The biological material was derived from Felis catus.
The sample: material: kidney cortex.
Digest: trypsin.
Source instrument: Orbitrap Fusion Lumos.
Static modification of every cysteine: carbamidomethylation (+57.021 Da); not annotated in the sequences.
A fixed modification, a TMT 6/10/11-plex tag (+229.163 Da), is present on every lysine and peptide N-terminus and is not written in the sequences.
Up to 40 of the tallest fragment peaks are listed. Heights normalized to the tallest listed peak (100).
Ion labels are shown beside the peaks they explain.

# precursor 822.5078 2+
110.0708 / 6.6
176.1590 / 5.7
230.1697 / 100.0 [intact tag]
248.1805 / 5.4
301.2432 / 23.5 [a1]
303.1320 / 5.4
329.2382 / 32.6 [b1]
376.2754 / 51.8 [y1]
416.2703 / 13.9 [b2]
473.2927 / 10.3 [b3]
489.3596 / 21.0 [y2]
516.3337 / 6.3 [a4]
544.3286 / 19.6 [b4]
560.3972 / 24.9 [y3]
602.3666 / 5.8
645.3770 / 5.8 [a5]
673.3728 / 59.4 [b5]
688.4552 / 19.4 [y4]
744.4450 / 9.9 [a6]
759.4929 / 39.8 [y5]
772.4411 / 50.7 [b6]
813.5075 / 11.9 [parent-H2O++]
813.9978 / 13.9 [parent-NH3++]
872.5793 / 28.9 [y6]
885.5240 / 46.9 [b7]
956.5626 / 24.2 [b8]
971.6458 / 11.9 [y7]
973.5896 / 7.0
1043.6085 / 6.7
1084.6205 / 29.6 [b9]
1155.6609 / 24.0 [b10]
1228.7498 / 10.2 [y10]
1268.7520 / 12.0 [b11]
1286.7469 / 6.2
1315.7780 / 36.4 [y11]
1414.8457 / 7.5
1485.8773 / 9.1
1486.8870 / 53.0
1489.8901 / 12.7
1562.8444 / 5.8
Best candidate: VSGAEVIAQALK
Reliability: firm
Mods: only the fixed ones
Formula: C68[13C]8H132N16[15N]2O21
Monoisotopic mass: 1643.0024 Da
Mass error: -0.8 ppm
Bonds covered: 11 of 11